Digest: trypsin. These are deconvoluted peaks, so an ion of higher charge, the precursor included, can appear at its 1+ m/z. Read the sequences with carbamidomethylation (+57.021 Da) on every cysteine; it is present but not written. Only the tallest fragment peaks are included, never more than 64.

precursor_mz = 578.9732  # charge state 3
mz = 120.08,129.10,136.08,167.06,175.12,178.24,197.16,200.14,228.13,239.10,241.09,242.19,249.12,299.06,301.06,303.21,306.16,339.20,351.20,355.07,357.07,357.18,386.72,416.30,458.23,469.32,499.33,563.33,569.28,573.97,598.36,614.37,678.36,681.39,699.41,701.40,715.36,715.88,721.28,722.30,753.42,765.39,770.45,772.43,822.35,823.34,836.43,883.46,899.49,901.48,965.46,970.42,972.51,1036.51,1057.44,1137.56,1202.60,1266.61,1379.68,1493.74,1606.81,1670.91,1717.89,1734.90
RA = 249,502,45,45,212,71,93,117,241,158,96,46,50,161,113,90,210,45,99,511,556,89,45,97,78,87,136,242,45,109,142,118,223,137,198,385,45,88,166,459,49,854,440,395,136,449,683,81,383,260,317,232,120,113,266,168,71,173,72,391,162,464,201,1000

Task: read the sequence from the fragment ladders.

The 3+ precursor ion, m/z 578.9732, has neutral mass 1733.898 Da.

Beginning at water plus a proton (19.018), read the y ions from the C-terminus:
y1 175.12: +156.10 = R
y2 303.21: +128.09 = K
y3 416.30: +113.09 = L/I
y4 563.33: +147.03 = M(+15.99)
y5 678.36: +115.03 = D
y6 765.39: +87.03 = S
y7 836.43: +71.04 = A
y8 965.46: +129.03 = E
y9 1036.51: +71.05 = A
y10 1137.56: +101.05 = T
y11 1266.61: +129.05 = E
y12 1379.68: +113.07 = L/I
y13 1493.74: +114.06 = N
y14 1606.81: +113.07 = L/I
From: last y ion; to: whole peptide (MH+); difference: 128.10 = K

For the b series, read from the N-terminus and start from a proton (1.007):
b2 242.19: +241.18 = possibly K + L/I
b4 469.32: +227.13 = possibly A + R, or L/I + N, or Q + V
b5 598.36: +129.04 = E
b6 699.41: +101.05 = T
b7 770.45: +71.04 = A
b8 899.49: +129.04 = E

Record: peptide KINLETAEASDM[Oxidation]IKR, matched; mass 1733.898 Da, calculated. The ladders do not distinguish L from I.

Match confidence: 0.99
Interpreted peaks: y1+ 175.12 | y3-NH3++ 200.14 | b2+ 242.19 | y2+ 303.21 | b3-NH3+ 339.20 | int. NLE 357.18 | y3+ 416.30 | int. NLET 458.23 | b4+ 469.32 | y4-CH4SO+ 499.33 | y4+ 563.33 | y10++ 569.28 | b5+ 598.36 | y5-CH4SO+ 614.37 | y5+ 678.36 | b6-H2O+ 681.39 | b6+ 699.41 | y6-CH4SO+ 701.40 | b7-NH3+ 753.42 | y6+ 765.39 | b7+ 770.45 | y7-CH4SO+ 772.43 | y7+ 836.43 | b8+ 899.49 | y8-CH4SO+ 901.48 | y8+ 965.46 | y9-CH4SO+ 972.51 | y9+ 1036.51 | y10+ 1137.56 | y11-CH4SO+ 1202.60 | y11+ 1266.61 | y12+ 1379.68 | y13+ 1493.74 | y14+ 1606.81 | p+ 1734.90